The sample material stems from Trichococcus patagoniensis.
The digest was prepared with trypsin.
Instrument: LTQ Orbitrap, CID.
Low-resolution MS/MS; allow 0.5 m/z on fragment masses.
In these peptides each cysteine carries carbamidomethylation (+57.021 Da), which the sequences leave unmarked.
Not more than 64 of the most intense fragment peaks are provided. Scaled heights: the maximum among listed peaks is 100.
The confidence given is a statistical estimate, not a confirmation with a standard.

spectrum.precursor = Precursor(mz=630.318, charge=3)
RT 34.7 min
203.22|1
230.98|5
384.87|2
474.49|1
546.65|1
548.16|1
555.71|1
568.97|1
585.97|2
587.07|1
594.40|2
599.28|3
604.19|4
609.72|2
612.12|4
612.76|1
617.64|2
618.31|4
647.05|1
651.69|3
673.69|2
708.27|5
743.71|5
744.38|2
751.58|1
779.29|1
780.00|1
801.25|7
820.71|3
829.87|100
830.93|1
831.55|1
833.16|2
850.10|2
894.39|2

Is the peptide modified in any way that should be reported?
None.

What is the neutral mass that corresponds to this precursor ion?
In daltons, 1887.932, from (m/z − 1.00728) × 3.

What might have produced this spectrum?
TEGDAIDLSHALAYTSPK - 0.99

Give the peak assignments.
y11²⁺	594.40
y12²⁺	651.69
y13²⁺	708.27
y14²⁺	743.71
y15²⁺	801.25
y16²⁺	829.87
b2	230.98
b12²⁺	612.12
y16-H2O²⁺	820.71

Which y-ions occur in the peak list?
y11, y12, y13, y14, y15 and y16.

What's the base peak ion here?
m/z 829.87 = y16²⁺; the last 16 residues (GDAIDLSHALAYTSPK), charge 2+.